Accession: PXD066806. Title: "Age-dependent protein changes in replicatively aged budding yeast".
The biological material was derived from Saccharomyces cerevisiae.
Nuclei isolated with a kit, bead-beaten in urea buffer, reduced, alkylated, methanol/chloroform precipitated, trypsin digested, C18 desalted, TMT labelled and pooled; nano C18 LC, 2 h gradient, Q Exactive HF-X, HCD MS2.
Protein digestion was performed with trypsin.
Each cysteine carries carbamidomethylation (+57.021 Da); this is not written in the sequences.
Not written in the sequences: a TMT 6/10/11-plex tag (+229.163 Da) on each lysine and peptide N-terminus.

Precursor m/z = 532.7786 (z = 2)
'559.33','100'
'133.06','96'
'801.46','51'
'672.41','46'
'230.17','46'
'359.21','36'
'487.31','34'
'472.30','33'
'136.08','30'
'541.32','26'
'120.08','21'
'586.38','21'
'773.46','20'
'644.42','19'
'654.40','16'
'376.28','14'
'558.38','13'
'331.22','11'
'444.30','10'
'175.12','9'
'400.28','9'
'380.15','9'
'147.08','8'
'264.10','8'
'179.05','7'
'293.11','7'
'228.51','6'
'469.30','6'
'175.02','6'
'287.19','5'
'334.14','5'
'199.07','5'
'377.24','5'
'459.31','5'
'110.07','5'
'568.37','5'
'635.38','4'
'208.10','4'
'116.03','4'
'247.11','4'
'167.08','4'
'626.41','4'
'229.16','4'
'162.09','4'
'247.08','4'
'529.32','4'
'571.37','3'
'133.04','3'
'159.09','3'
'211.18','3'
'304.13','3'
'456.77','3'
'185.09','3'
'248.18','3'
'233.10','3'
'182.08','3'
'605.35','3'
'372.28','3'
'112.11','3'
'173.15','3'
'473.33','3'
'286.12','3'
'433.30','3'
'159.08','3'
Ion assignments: {"y1 +N": 133.06, "y2 +M": 264.10, "b1 +E": 359.21, "b2 +L": 472.30, "b3 +S": 559.33, "b4 +L": 672.41, "b5 +E": 801.46, "y1-NH3": 116.03, "y2-NH3": 247.08, "b3-H2O": 541.32, "b4-H2O": 654.40, "a1": 331.22, "a2": 444.30, "a4": 644.42, "a5": 773.46, "cleaved tag": 230.17}
Likeliest peptide: ELSLEMN
ID confidence: confident
Matched intensity: 62%
Cleavages seen: 6 of 6
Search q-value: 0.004
Species: Saccharomyces cerevisiae
Termini: one end was not made by the enzyme
Order not fixed by the main ion series: none